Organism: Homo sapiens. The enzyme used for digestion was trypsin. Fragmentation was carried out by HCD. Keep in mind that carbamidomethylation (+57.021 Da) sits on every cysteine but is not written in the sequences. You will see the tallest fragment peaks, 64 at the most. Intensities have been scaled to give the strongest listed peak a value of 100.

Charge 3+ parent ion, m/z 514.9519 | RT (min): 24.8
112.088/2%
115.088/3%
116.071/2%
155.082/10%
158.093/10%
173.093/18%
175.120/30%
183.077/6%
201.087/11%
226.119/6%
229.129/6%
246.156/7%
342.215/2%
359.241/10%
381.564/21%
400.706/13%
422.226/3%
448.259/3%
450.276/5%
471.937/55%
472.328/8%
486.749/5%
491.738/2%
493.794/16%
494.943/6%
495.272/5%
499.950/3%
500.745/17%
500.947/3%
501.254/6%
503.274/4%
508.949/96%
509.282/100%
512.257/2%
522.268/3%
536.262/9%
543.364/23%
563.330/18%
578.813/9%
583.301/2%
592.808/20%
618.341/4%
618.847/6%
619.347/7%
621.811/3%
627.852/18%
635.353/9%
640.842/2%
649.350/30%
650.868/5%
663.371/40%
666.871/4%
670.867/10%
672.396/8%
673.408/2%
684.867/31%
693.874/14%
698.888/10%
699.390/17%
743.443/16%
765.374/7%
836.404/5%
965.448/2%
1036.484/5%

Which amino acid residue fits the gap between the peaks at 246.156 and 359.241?
The gap comes to 113.085. The residue that fits is leucine or isoleucine (L/I), residue mass 113.084.

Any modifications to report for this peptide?
None.

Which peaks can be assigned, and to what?
509.282 is p-NH3+++, 508.949 is p-H2O+++, 471.937 is y13+++, 663.371 is y12-NH3++, 684.867 is b13++, 175.120 is y1+, 649.350 is b12++, 543.364 is y5+, 592.808 is b11++, 173.093 is a2+, 563.330 is y10-NH3++, 627.852 is y11-NH3++, 500.745 is b9++, 699.390 is y13-NH3++ M+1, 743.443 is y7+, 493.794 is y9++, 400.706 is b7++, 201.087 is b2+, 359.241 is y3+, 698.888 is y13-NH3++, 158.093 is y1-NH3+, 536.262 is b10++, 472.328 is y4+, 246.156 is y2+, 183.077 is b2-H2O+, 229.129 is y2-NH3+, 450.276 is y8++, 448.259 is y12+++, 491.738 is b9-H2O++, 112.088 is imm. R-NH3, 640.842 is b12-NH3++, 342.215 is y3-NH3+

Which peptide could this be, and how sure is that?
EAAERSRAEALLAR, probability 99%